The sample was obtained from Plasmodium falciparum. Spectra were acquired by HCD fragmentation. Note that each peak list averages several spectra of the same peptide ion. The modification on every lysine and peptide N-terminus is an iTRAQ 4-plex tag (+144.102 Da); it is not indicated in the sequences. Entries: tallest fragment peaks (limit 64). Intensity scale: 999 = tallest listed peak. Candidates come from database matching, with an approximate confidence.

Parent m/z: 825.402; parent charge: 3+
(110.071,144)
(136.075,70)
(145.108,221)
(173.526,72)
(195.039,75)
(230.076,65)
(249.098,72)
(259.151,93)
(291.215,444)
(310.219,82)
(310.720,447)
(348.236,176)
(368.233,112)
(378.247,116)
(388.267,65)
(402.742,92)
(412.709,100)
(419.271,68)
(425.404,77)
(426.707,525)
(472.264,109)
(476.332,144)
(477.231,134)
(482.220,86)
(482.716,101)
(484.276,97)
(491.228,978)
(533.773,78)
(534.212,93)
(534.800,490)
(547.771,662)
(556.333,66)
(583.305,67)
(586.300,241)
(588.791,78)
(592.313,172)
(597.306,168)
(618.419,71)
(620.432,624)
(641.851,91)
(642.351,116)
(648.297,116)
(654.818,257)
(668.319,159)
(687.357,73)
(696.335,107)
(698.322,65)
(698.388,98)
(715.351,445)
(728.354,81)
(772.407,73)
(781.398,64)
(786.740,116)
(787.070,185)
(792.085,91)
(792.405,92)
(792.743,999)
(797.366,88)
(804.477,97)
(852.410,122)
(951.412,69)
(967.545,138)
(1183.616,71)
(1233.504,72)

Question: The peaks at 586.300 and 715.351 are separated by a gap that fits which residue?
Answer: A residue mass of 129.043, that of glutamate (E), matches the observed gap of 129.051.

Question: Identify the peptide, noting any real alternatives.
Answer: NVNNEHELVDTYS(ph)DGKK
Confidence in the match: good, 95%

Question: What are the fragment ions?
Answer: 291.215: y1, 620.432: y3, 310.720: y3++, 368.233: y4++, 668.319: y14+++, 259.151: b1, 472.264: b3, 586.300: b4, 715.351: b5, 852.410: b6, 426.707: b6++, 491.228: b7++, 547.771: b8++, 597.306: b9++, 654.818: b10++, 804.477: y5-H3PO4, 402.742: y5-H3PO4++, 967.545: y6-H3PO4, 484.276: y6-H3PO4++, 534.800: y7-H3PO4++, 1183.616: y8-H3PO4, 592.313: y8-H3PO4++, 641.851: y9-H3PO4++, 698.388: y10-H3PO4++, 698.322: b5-NH3, 482.220: b7-H2O++, 482.716: b7-NH3++, 588.791: b9-NH3++, 696.335: b11-H2O++, 687.357: a5, 792.743: parent-H3PO4+++, 110.071: imm H, 136.075: imm Y, 145.108: tag ion, 642.351: y9-H3PO4++ iso1